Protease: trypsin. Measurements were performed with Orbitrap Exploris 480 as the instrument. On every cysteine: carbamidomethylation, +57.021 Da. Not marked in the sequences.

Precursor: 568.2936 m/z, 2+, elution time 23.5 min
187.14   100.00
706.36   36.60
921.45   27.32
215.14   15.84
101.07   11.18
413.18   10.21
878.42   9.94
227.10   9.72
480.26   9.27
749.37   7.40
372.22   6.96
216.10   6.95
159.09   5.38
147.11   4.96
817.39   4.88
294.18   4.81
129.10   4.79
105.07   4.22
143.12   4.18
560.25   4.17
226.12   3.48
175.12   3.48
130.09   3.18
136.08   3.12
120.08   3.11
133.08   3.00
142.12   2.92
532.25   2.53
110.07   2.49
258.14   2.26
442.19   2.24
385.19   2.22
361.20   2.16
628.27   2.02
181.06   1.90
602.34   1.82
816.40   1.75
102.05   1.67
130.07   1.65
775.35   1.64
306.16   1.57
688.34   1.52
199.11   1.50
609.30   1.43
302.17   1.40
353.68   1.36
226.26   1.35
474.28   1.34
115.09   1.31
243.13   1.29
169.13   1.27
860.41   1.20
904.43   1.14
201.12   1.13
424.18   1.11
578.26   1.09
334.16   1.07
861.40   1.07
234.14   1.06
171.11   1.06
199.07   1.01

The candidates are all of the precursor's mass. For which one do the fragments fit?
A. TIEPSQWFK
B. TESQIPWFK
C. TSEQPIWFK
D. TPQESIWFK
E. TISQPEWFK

Choice E (TISQPEWFK). Matched b and y ion counts: 5 for A, 3 for B, 3 for C, 4 for D and 9 for E.

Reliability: 0.99
Peak annotations:
immonium Q: 101.07
immonium E: 102.05
immonium F: 120.08
y1-H2O: 129.10
y1-NH3: 130.09
y1: 147.11
immonium W: 159.09
a2: 187.14
PE-CO internal: 199.11
IS internal: 201.12
b2: 215.14
SQ internal: 216.10
QP internal: 226.12
PE internal: 227.10
y2: 294.18
b3: 302.17
WF-CO internal: 306.16
WF internal: 334.16
y5++: 353.68
PEW internal: 413.18
SQPE internal: 442.19
y3: 480.26
PEWF internal: 560.25
y4: 609.30
y5-H2O: 688.34
y5: 706.36
y6-H2O: 816.40
y6-NH3: 817.39
y7-NH3: 904.43
y7: 921.45